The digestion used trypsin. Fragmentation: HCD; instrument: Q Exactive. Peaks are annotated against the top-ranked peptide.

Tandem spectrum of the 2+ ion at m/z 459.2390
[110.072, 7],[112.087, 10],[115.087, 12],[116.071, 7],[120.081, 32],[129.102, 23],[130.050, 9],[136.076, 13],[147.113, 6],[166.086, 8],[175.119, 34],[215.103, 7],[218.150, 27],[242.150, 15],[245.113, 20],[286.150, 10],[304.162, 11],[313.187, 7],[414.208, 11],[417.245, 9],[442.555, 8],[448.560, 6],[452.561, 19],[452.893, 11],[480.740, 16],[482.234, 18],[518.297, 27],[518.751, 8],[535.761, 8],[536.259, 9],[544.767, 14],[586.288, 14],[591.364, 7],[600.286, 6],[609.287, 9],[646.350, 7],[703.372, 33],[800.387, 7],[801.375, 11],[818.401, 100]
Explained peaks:
y1 +R 175.12
y2 +E 304.16
y3 +I 417.25
y4 +T 518.30
y5 +Q 646.35
y6 +G 703.37
y7 +N[+0.9840] 818.40
b2 +VN[+0.9840] 215.10
y2-H2O 286.15
y7-H2O 800.39
y7-NH3 801.38
R-NH3 immonium 112.09
Match: VN[+0.9840]GQTIER, probability 0.99
Molecular formula: C37H64N12O15 | Precursor error: +2.2 ppm | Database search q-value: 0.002 | Measured neutral mass: 916.463 Da | Order not shown by the fragments: none